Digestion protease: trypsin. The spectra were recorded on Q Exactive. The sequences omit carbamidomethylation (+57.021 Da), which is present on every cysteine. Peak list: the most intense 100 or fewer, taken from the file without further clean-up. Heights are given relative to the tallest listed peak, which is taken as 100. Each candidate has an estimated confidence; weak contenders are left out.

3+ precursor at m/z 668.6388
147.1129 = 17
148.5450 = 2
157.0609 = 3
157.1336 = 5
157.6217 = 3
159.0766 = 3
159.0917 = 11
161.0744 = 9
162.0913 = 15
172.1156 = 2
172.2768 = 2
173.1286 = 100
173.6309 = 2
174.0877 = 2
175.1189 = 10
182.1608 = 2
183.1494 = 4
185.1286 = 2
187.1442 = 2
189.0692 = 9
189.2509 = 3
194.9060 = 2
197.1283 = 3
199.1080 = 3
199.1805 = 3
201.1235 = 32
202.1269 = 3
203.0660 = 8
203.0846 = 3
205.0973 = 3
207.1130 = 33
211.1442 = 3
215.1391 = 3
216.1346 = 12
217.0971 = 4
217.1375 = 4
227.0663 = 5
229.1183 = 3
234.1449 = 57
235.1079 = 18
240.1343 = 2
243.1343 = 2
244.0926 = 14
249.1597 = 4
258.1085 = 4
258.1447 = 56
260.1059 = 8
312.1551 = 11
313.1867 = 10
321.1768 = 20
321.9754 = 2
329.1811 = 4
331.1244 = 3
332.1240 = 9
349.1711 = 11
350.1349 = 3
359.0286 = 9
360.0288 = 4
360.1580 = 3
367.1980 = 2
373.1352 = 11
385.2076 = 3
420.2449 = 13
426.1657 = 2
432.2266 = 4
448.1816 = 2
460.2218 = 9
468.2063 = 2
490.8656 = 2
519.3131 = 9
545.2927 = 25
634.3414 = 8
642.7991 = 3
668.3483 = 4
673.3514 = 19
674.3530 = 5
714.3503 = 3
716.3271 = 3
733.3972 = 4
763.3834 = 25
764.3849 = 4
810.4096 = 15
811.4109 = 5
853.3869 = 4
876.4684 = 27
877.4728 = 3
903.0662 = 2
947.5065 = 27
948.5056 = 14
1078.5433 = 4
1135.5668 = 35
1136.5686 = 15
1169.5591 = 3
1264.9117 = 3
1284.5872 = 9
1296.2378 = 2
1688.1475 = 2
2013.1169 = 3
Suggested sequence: FSDQEIDDMLHGAPVDSK [secure]
Modifications: none; Calculated monoisotopic mass: 2002.8942 Da; Matched intensity: 30%; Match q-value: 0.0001; Neutral mass: 2002.895 Da
Labelled peaks:
mz,ion
234.1449,y2
207.1130,a2
545.2927,y5
673.3514,y7
235.1079,b2
147.1129,y1
810.4096,y8
216.1346,y2-18
373.1352,internal-DQE
312.1551,internal-PVD
349.1711,y3
332.1240,b3-18
1284.5872,y12
811.4109,y8+i
674.3530,y7+i
217.1375,y2-18+i
217.0971,b2-18
1169.5591,y11
350.1349,b3
642.7991,y12^2
331.1244,internal-SDQ
360.1580,internal-DML